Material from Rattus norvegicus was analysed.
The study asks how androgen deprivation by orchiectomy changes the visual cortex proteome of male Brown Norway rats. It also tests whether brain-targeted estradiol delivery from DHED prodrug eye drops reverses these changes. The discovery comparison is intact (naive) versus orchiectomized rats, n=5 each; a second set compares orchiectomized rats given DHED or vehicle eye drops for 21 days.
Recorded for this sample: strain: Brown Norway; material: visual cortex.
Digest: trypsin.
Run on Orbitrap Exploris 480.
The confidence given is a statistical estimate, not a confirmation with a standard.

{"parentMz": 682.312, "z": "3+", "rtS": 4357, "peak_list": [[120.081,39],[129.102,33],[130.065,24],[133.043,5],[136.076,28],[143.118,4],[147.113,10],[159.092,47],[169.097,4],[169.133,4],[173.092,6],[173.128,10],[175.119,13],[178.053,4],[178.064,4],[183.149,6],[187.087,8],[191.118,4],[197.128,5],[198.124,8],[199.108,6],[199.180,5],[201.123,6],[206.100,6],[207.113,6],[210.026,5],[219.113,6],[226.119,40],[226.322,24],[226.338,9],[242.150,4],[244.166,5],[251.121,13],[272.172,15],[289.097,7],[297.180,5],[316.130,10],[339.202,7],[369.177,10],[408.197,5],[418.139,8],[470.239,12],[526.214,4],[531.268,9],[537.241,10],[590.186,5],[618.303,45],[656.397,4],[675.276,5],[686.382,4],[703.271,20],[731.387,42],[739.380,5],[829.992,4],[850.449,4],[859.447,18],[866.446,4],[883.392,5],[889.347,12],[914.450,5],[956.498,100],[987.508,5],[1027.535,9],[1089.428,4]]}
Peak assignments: 175.12 is y_1, 272.17 is y_2, 531.27 is y_4, 618.30 is y_5, 731.39 is y_6, 859.45 is y_7, 956.50 is y_8, 1027.54 is y_9, 289.10 is b_2, 418.14 is b_3, 590.19 is b_5, 703.27 is b_6, 889.35 is b_7, 1089.43 is b_9, 470.24 is y_8-NH3²⁺, 133.04 is a_1, 675.28 is a_6, 169.10 is internal AP, 169.13 is internal VP-CO, 173.13 is internal IS-CO, 197.13 is internal VP, 198.12 is internal PQ-CO, 201.12 is internal IS, 226.12 is internal PQ, 242.15 is internal QI, 316.13 is internal WE, 339.20 is internal PQI, 159.09 is immonium W
Proposed sequence: C[+57.0215]QEN[+0.9840]GLWEAPQISC[+57.0215]VPR, fairly confident
Chemical formula: C86H133N25O29S2
Calculated monoisotopic mass: 2043.9142 Da
Intensity explained: 59%
From protein: Brevican core protein (Bcan, P55068)
Protein's organism: Rattus norvegicus
Residues the ladder does not order: C1-Q2, N4-G5, C14-V15